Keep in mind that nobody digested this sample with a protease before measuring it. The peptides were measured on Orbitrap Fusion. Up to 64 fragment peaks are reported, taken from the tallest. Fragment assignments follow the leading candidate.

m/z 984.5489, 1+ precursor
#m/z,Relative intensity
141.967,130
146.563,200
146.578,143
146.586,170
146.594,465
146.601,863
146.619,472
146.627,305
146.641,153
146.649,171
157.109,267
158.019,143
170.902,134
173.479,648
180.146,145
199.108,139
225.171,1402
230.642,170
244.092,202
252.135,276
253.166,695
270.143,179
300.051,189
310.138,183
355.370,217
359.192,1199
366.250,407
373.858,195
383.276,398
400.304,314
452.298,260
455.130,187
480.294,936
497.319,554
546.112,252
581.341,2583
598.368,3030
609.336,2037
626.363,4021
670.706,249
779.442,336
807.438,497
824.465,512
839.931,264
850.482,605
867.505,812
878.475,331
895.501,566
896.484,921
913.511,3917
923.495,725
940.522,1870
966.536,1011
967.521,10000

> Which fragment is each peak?
ion	m/z
y(4)	359.19
b(3) +RII	383.28
b(4) +N	497.32
b(5) +E	626.36
b(7) +PT	824.47
b(8) +A	895.50
b(4)-NH3	480.29
b(5)-NH3	609.34
b(7)-NH3	807.44
b(8)-NH3	878.48
a(5)	598.37
a(8)	867.51
precursor-H2O	966.54
precursor-NH3	967.52
internal-PT	199.11
internal-NE	244.09
internal-PTA-H2O	252.14
internal-PTA	270.14

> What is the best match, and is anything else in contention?
  RIINEPTAA (prob. 0.99)

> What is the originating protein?
Heat shock-related 70 kDa protein 2 (HSPA2, P54652), residues 172 to 180 (not unique: other genes encoding it, 5).

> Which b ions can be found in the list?
b3, b4, b5, b7 and b8.

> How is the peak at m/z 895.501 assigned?
The peak at m/z 895.501 is assigned to b(8), which represents the first 8 residues (RIINEPTA), charge 1+.